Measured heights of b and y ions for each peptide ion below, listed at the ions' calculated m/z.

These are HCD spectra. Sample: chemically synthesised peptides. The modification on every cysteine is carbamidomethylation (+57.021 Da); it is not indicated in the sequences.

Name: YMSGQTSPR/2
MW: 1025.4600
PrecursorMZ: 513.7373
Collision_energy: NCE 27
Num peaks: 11
175.1190 1 y1
272.1717 2 y2
295.1111 16 b2
359.2037 4 y3
382.1431 2 b3
432.2056 4 y8 2+
460.2514 10 y4
588.3100 4 y5
645.3315 13 y6
732.3635 100 y7
863.4040 10 y8

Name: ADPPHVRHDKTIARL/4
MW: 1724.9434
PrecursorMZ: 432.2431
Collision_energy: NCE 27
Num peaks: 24
132.1019 1 y1
187.0713 12 b2
236.6657 1 y4 2+
284.1241 1 b3
287.1896 1 y5 2+
288.2030 1 y2
351.2371 1 y6 2+
359.2401 4 y3
387.2063 1 b7 2+
408.7505 1 y7 2+
449.2652 14 y11 3+
472.3242 4 y4
477.2800 1 y8 2+
481.6161 38 y12 3+
513.9670 100 y13 3+
552.3094 2 y14 3+
555.3306 1 y9 2+
573.3719 4 y5
604.8647 3 y10 2+
673.3942 6 y11 2+
701.4669 2 y6
721.9206 9 y12 2+
816.4938 1 y7
953.5527 1 y8

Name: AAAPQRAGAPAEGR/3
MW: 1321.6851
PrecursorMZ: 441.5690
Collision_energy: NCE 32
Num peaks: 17
143.0815 29 b2
175.1190 4 y1
214.1186 6 b3
232.1404 10 y2
265.1401 17 y5 2+
361.1830 4 y3
432.2201 8 y4
442.7385 2 y9 2+
506.7678 10 y10 2+
529.2729 12 y5
546.2833 2 b12 2+
555.2941 100 y11 2+
590.8127 50 y12 2+
626.3312 17 y13 2+
657.3315 3 y7
728.3686 2 y8
794.4268 3 b9

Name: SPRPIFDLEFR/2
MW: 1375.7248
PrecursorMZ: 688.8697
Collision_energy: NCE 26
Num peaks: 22
175.1190 18 y1
185.0921 3 b2
322.1874 100 y2
341.1932 25 b3
407.2163 1 b7 2+
451.2299 1 y3
463.7584 1 b8 2+
518.7767 2 y8 2+
528.2797 3 b9 2+
551.3300 1 b5
564.3140 76 y4
596.8273 20 y9 2+
601.8138 2 b10 2+
645.3537 6 y10 2+
679.3409 4 y5
698.3984 3 b6
813.4254 73 b7
826.4094 3 y6
926.5094 6 b8
1036.5463 39 y8
1055.5520 61 b9
1202.6205 8 b10

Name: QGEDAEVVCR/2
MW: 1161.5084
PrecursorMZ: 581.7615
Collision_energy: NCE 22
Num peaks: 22
175.1190 14 y1
186.0873 12 b2
315.1299 17 b3
331.6682 1 y5 2+
335.1496 56 y2
367.1867 1 y6 2+
424.7002 3 y7 2+
430.1569 8 b4
434.2180 100 y3
489.2215 4 y8 2+
501.1940 7 b5
517.7322 2 y9 2+
533.2864 88 y4
630.2366 7 b6
662.3290 74 y5
729.3050 6 b7
733.3661 32 y6
828.3734 3 b8
848.3931 27 y7
977.4357 11 y8
988.4041 1 b9
1034.4572 9 y9

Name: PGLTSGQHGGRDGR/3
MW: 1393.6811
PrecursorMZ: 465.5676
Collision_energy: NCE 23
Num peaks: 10
155.0815 25 b2
232.1404 19 y2
268.1656 14 b3
369.2133 4 b4
470.2288 15 y9 2+
513.7448 45 y10 2+
564.2687 77 y11 2+
582.2812 21 b12 2+
620.8107 46 y12 2+
649.3214 100 y13 2+

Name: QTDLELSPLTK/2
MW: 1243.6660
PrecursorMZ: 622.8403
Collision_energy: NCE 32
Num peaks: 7
147.1128 11 y1
248.1605 19 y2
458.2973 55 y4
545.3293 65 y5
658.4134 100 y6
787.4560 71 y7
900.5400 7 y8

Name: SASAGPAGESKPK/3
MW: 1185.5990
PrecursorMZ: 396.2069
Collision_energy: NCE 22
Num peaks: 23
147.1128 1 y1
159.0764 32 b2
230.1499 1 y4 2+
244.1656 5 y2
246.1084 4 b3
294.6712 1 y5 2+
317.1456 1 b4
323.1819 3 y6 2+
358.7005 1 y7 2+
372.2605 1 y3
374.1670 3 b5
407.2269 23 y8 2+
435.7376 51 y9 2+
459.2926 6 y4
471.2562 18 y10 2+
514.7722 100 y11 2+
520.7540 1 b12 2+
550.2908 8 y12 2+
588.3351 3 y5
645.3566 12 y6
716.3937 5 y7
813.4465 3 y8
870.4680 4 y9

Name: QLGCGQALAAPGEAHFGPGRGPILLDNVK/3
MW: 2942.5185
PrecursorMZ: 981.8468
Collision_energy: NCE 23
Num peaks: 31
147.1128 5 y1
242.1499 10 b2
246.1812 3 y2
299.1714 11 b3
360.2242 8 y3
459.2020 2 b4
475.2511 4 y4
516.2235 7 b5
644.2820 6 b6
668.3908 3 y13 2+
715.3192 6 b7
741.9250 6 y14 2+
810.4545 5 y15 2+
828.4033 6 b8
845.9730 9 y16 2+
899.4404 5 b9
968.5775 2 y9
970.4775 20 b10
987.5314 100 y19 2+
1023.0500 46 y20 2+
1058.5685 67 y21 2+
1065.5186 2 b22 2+
1115.1106 46 y22 2+
1150.6292 41 y23 2+
1235.1447 4 b25 2+
1243.1692 14 y25 2+
1292.6581 2 b26 2+
1323.1844 5 y26 2+
1335.7743 4 y13
1351.6952 16 y27 2+
1482.8428 3 y14

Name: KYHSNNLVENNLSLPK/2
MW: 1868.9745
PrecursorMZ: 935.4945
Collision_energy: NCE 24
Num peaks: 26
147.1128 5 y1
244.1656 100 y2
357.2496 13 y3
429.2245 18 b3
444.2816 11 y4
516.2565 5 b4
657.3153 8 b11 2+
671.4086 5 y6
713.8573 6 b12 2+
744.3423 5 b6
757.3734 11 b13 2+
785.4516 12 y7
789.9153 70 y14 2+
813.9153 28 b14 2+
857.4265 10 b7
862.4418 7 b15 2+
871.4470 36 y15 2+
914.4942 28 y8
956.4948 16 b8
1013.5626 11 y9
1085.5375 11 b9
1354.7325 7 y12
1426.7074 6 b12
1441.7645 13 y13
1513.7394 8 b13
1626.8235 40 b14

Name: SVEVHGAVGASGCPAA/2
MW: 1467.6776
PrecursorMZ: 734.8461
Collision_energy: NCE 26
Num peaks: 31
161.0921 1 y2
187.1077 2 b2
258.1448 100 y3
316.1503 1 b3
415.2187 1 b4
418.1755 5 y4
454.2352 1 b10 2+
475.1969 1 y5
497.7513 2 b11 2+
526.2620 1 b12 2+
552.2776 4 b5
562.2290 4 y6
606.2773 7 b13 2+
609.2991 4 b6
633.2661 1 y7
641.7959 1 y14 2+
654.8037 3 b14 2+
680.3362 9 b7
690.2875 3 y8
690.3223 5 b15 2+
779.4046 17 b8
789.3560 2 y9
836.4261 4 b9
907.4632 15 b10
917.4146 1 y11
994.4952 7 b11
1051.5167 7 b12
1054.4735 1 y12
1153.5419 1 y13
1211.5474 78 b13
1282.5845 1 y14

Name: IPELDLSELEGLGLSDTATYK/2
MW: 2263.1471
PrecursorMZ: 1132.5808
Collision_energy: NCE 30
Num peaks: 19
147.1128 15 y1
211.1441 40 b2
340.1867 62 b3
411.2238 17 y3
453.2708 28 b4
568.2977 100 b5
583.3086 35 y5
681.3818 29 b6
698.3356 23 y6
785.3676 34 y7
897.4564 27 b8
898.4517 25 y8
955.4731 78 y9
1125.5786 96 y11
1196.6045 19 b11
1254.6212 46 y12
1367.7053 50 y13
1583.7799 49 y15
1696.8640 21 y16

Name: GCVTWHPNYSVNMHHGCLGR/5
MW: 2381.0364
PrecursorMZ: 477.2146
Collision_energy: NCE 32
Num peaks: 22
175.1190 42 y1
218.0594 62 b2
232.1404 7 y2
345.2245 6 y3
350.1714 34 y6 2+
418.7008 29 y7 2+
484.2211 9 y8 2+
505.2551 9 y4
541.2426 50 y9 2+
562.2766 72 y5
590.7767 35 y10 2+
593.6036 34 y15 3+
634.2928 32 y11 2+
689.3126 17 y17 3+
699.3355 91 y6
715.8245 19 y12 2+
772.8459 16 y13 2+
821.3723 100 y14 2+
836.3944 21 y7
889.9017 5 y15 2+
967.4349 9 y8
1081.4778 9 y9